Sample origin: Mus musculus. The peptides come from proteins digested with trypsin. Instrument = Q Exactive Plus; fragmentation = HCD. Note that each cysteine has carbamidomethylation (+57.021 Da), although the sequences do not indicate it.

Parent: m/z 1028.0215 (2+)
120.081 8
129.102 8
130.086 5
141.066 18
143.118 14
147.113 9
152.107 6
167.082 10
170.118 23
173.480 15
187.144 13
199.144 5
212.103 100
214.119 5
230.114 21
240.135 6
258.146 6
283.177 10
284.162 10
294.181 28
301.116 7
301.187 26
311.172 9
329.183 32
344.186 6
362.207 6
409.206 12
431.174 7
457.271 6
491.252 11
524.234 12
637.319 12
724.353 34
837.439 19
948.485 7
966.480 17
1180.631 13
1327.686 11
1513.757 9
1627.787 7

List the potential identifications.
GTAVVNGEFK[+86.0368]ELSLDDFK, 0.90

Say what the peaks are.
Imm-F (120.081) | y1-H2O (129.102) | y1-NH3 (130.086) | b2-H2O (141.066) | y1 (147.113) | internal-VV (199.144) | b3-H2O (212.103) | internal-VN (214.119) | b3 (230.114) | y2 (294.181) | internal-NGE (301.116) | a4 (301.187) | b4-H2O (311.172) | b4 (329.183) | internal-FK[+86.0368] (362.207) | y3 (409.206) | internal-EFK[+86.0368] (491.252) | y4 (524.234) | y5 (637.319) | y6 (724.353) | y7 (837.439) | y8-H2O (948.485) | y8 (966.480) | y9 (1180.631) | y10 (1327.686) | y12 (1513.757) | y13 (1627.787)

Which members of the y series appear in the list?
y1, y2, y3, y4, y5, y6, y7, y8, y9, y10, y12 and y13.

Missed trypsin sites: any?
Missed cleavages: none.

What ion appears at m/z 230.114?
The peak at m/z 230.114 comes from b3, that is, the first 3 residues (GTA), charge 1+.

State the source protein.
Thioredoxin-dependent peroxide reductase, mitochondrial (Prdx3, P20108), residues 75 to 92 (not unique: other genes encoding it, 1).